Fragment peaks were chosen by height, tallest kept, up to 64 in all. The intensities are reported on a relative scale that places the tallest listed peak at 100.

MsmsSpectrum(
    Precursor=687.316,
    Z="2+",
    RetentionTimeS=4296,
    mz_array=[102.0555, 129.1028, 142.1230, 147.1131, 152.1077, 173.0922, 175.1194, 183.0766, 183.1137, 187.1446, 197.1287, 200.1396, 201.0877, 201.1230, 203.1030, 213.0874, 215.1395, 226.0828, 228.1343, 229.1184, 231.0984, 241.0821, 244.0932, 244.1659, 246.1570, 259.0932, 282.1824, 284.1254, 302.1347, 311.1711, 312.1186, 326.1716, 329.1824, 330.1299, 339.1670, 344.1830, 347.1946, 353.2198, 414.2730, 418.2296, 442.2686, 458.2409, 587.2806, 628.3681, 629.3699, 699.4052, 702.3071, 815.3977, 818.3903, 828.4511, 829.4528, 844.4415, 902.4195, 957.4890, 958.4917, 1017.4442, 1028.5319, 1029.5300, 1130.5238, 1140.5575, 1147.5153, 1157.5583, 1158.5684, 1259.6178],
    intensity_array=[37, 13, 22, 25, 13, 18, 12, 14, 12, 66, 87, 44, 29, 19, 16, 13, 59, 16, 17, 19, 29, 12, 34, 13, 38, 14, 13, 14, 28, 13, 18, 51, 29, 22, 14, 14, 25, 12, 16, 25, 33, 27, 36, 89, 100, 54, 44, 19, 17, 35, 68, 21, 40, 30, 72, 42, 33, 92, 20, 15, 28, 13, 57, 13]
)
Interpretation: ENLDSLDEPDAR
Reliability: 0.99
PTMs: none
Theoretical neutral mass: 1372.6107 Da
Explained intensity: 21%
Bonds covered: 9 of 11
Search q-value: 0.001
Termini: one end was not made by the enzyme
Order not shown by the fragments: E1-N2, P9-D10
Peak identities: 702.3071 (y6) | 1017.4442 (y9) | 902.4195 (y8) | 246.1570 (y2) | 102.0555 (a1) | 587.2806 (y5) | 244.0932 (b2) | 329.1824 (a3) | 458.2409 (y4) | 1130.5238 (y10) | 815.3977 (y7) | 226.0828 (b2-H2O) | 284.1254 (int(PDA)) | 339.1670 (b3-H2O) | 175.1194 (y1)

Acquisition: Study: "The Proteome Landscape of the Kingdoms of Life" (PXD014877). Conditions of this sample: organism: Gallus gallus; fraction: high-pH fraction 7. The digest was prepared with trypsin. Acquired on Q Exactive with HCD.